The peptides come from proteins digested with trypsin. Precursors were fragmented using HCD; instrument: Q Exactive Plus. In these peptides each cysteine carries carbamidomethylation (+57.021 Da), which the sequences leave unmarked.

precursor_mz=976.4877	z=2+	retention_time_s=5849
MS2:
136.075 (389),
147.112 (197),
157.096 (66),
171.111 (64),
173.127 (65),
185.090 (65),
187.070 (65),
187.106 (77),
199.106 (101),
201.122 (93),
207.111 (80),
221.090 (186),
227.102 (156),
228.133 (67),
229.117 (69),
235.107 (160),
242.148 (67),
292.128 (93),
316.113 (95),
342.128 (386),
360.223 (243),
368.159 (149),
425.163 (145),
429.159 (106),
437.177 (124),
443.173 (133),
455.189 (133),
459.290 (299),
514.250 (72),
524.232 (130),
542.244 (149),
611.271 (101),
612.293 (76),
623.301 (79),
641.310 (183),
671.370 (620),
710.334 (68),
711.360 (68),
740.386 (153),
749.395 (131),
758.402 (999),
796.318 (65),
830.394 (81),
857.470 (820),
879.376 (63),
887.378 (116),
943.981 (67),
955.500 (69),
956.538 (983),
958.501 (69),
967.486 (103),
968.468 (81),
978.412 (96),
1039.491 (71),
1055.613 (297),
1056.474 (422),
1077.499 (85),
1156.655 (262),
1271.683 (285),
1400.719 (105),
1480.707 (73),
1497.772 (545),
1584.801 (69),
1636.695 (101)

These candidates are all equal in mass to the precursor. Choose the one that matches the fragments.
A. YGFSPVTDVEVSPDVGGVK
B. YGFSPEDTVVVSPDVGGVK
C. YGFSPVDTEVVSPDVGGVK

The peptide is YGFSPEDTVVVSPDVGGVK (B).

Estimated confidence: near certain, 99%
Matched peaks: 758.40: y8, 956.54: y10, 857.47: y9, 671.37: y7, 1497.77: y15, 136.08: imm. Y, 342.13: internal-PED, 459.29: y5, 1055.61: y11, 1271.68: y13, 1156.66: y12, 360.22: y4, 147.11: y1, 221.09: b2, 641.31: internal-PEDTVV, 235.11: internal-FS, 227.10: internal-PE, 740.39: y8-H2O, 368.16: b3, 542.24: internal-PEDTV, 443.17: internal-PEDT, 455.19: b4, 749.40: y15²⁺, 437.18: b4-H2O, 429.16: internal-SPED, 1400.72: y14, 967.49: p-H2O²⁺, 199.11: internal-PE-CO, 978.41: b9-H2O, 292.13: internal-GFS, 201.12: internal-TV, 207.11: internal-FS-CO, 187.11: internal-VS, 1584.80: y16, 157.10: internal-VG, 173.13: internal-TV-CO, 185.09: internal-SP, 796.32: b7